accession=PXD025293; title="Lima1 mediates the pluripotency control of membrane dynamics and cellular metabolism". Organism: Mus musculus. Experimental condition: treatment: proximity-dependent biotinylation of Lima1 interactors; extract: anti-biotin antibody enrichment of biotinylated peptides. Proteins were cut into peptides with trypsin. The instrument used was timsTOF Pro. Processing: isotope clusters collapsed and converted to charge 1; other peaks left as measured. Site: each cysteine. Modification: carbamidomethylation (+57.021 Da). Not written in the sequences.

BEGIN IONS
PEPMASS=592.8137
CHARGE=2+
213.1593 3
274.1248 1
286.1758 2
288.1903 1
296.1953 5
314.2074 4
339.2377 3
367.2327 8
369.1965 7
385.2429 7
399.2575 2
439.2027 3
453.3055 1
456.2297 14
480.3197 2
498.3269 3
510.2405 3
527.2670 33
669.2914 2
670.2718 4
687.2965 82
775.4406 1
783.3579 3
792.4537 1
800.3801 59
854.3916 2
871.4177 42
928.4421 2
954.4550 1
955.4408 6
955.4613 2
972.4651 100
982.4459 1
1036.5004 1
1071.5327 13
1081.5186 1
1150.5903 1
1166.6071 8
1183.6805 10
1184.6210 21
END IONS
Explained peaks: {"369.1965": "y3+ +GHR", "456.2297": "y4+ +S", "527.2670": "y5+ +A", "687.2965": "y6+ +C", "800.3801": "y7+ +L", "871.4177": "y8+ +A", "972.4651": "y9+ +T", "1071.5327": "y10+ +V", "213.1593": "b2+ +LV", "314.2074": "b3+ +T", "385.2429": "b4+ +A", "498.3269": "b5+ +L", "439.2027": "y4-NH3+", "510.2405": "y5-NH3+", "669.2914": "y6-H2O+", "670.2718": "y6-NH3+", "783.3579": "y7-NH3+", "854.3916": "y8-NH3+", "954.4550": "y9-H2O+", "955.4408": "y9-NH3+", "296.1953": "b3-H2O+", "367.2327": "b4-H2O+", "480.3197": "b5-H2O+", "1184.6210": "p+", "286.1758": "int. TAL"}
Top candidate: LVTALCASGHR
ID confidence: very high, 99%
Modifications: only the fixed ones
Chemical formula: C49H85N17O15S
Error: -0.3 ppm
Matched intensity: 92%
Bond coverage: 8 of 10
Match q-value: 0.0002
Taxon: Mus musculus
Neutral mass: 1183.613 Da
Order not shown by the fragments: G9-R11